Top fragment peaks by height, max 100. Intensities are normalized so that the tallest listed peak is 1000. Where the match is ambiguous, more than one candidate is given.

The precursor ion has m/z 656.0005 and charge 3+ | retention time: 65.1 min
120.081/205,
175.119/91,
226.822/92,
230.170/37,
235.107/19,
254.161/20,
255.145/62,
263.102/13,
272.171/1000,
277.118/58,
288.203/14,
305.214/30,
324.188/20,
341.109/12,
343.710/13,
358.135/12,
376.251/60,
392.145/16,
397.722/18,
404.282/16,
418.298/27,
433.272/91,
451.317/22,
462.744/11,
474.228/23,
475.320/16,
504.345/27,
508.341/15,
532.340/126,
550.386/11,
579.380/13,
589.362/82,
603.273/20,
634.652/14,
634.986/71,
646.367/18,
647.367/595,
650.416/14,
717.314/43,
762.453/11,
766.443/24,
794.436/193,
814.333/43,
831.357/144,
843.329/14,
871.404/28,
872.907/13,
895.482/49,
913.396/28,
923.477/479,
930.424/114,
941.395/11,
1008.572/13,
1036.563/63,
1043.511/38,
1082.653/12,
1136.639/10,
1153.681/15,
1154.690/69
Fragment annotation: imm(F) at 120.081, y1 at 175.119, internal DF-CO at 235.107, y2-H2O at 254.161, y2-NH3 at 255.145, internal DF at 263.102, y2 at 272.171, internal FE at 277.118, tag ion at 305.214, internal NNE at 358.135, b1 at 376.251, internal DFE at 392.145, b2 at 433.272, y4 at 474.228, a3 at 504.345, b3 at 532.340, y5 at 603.273, b4 at 647.367, y6 at 717.314, a5 at 766.443, b5 at 794.436, y7-NH3 at 814.333, y7 at 831.357, a6 at 895.482, y8-NH3 at 913.396, b6 at 923.477, y8 at 930.424, a7 at 1008.572, b7 at 1036.563, y9 at 1043.511
Likeliest peptide: [+304.2071]-AGVDFEIVNNESDPR
Chance of being right: 99%
PTMs: a TMTpro tag on the N-terminus
Chemical formula: C78[13C]7H133N21[15N]2O30
Backbone bonds with an ion: 13 of 14
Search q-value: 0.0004
Measured neutral mass: 1964.980 Da

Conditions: Proteins were digested with trypsin. Data acquired on Orbitrap Fusion Lumos.